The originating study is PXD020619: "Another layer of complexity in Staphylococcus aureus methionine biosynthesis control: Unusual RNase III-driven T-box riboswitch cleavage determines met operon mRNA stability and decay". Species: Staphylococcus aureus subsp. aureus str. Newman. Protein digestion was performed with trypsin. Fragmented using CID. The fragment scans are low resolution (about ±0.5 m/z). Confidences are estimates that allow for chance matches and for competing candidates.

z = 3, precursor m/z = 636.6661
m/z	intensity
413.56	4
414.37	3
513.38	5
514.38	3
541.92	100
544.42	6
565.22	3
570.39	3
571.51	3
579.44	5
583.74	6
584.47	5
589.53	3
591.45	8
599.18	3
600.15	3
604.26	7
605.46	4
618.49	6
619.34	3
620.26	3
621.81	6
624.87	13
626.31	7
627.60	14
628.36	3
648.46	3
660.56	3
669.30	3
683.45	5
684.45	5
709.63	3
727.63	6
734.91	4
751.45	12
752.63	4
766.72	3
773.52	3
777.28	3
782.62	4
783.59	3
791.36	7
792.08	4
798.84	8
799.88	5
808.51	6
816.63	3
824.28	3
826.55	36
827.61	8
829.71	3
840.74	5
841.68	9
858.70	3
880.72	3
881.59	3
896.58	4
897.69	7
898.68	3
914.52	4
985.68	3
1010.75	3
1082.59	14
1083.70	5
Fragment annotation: 513.38 -> b5; 541.92 -> y9++; 579.44 -> b11++; 591.45 -> y10++; 604.26 -> y5; 751.45 -> y6; 752.63 -> y6 isotope; 826.55 -> b8; 827.61 -> b8 isotope; 914.52 -> y7; 1082.59 -> y9; 1083.70 -> y9 isotope
Peptide: VDKAVITVPAYFNDAER (99%)
Formula: C86H134N22O27 | Calculated mass: 1906.9789 Da | Error: -1.3 ppm | Explained intensity: 47% | Bonds covered: 6 of 16 | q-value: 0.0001 | Species: Staphylococcus aureus | Order not shown by the fragments: V1-V5, I6-T7, P9-A10, N13-R17